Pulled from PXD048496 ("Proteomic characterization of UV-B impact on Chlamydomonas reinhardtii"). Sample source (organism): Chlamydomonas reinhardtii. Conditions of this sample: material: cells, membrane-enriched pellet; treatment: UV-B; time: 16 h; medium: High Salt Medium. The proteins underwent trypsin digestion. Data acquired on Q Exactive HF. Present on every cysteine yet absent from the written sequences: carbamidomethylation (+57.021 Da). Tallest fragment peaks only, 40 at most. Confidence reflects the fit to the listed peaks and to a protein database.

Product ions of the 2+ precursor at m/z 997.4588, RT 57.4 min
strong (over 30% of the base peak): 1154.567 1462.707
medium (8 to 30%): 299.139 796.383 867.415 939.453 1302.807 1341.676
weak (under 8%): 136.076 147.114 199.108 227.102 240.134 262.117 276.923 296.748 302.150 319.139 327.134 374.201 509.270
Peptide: YYTPEWSTVASQASFEK, very likely
Formula: C92H128N20O30
Theoretical neutral mass: 1992.9105 Da
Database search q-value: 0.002
Protein's organism: Chlamydomonas reinhardtii
Measured neutral mass: 1992.903 Da
Order not shown by the fragments: T3-W6, S7-V9, S11-E16
Peak annotations: y1 147.11, y7 796.38, y8 867.42, y11 1154.57, b2 327.13, a2 299.14, imm Y 136.08